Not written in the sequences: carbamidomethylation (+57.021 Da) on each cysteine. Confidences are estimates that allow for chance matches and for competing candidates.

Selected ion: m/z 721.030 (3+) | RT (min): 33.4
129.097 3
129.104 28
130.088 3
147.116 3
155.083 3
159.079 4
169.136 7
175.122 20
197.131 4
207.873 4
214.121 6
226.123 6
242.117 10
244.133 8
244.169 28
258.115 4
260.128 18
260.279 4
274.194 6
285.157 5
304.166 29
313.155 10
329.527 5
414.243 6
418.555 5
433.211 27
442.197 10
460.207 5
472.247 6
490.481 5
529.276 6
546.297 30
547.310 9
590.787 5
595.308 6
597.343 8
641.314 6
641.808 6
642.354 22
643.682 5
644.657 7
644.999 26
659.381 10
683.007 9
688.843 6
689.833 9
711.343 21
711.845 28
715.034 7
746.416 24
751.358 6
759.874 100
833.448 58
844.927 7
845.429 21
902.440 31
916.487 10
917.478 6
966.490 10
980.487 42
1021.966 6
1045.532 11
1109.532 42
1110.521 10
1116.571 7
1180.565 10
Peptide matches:
1) NTHLQKTGTAEM(+15.99)SSILEER: firm, 99%
Mods: oxidation on M12 | Intensity explained: 48% | Cleavages seen: 11 of 18 | Protein: ATP synthase F(1) complex subunit alpha, mitochondrial (ATP5F1A, P25705) | Protein positions: 40-58 | Organism: Homo sapiens | Measured neutral mass: 2160.068 Da
Peak identities: 833.448 -> y7+, 1109.532 -> y9+, 980.487 -> y8+, 546.297 -> y4+, 304.166 -> y2+, 711.845 -> y13-H2O++ M+1, 433.211 -> y3+, 746.416 -> y6+, 642.354 -> y5-NH3+, 711.343 -> y13-H2O++, 175.122 -> y1+, 260.128 -> int TGT, 1045.532 -> y9-CH4SO+, 659.381 -> y5+, 1180.565 -> y10+, 916.487 -> y8-CH4SO+, 242.117 -> int TGT-H2O, 1116.571 -> y10-CH4SO+, 715.034 -> parent-H2O+++, 641.314 -> y11++, 590.787 -> y10++

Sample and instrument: Sample from Homo sapiens. Dissociation method: HCD.